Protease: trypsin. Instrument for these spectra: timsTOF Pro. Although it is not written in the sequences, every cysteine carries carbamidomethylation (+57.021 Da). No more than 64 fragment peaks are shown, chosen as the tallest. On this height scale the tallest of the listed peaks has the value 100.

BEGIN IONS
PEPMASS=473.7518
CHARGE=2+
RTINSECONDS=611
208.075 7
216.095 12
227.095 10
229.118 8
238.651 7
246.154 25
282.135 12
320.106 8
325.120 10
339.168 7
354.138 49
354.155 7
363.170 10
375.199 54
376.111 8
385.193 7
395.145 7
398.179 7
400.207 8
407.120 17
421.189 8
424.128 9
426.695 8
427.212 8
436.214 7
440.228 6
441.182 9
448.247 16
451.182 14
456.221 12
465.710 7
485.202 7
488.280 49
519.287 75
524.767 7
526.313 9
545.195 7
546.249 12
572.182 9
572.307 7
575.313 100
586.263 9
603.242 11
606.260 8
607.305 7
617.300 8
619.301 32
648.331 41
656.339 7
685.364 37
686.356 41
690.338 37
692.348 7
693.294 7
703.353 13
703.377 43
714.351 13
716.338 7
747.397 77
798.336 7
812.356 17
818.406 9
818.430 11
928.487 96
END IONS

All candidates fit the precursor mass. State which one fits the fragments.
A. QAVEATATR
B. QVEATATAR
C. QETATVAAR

Option A.

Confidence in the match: 98%
Peak assignments:
ion	m/z
y7	747.397
y5	519.287
y6	648.331
y4	448.247
y8	818.430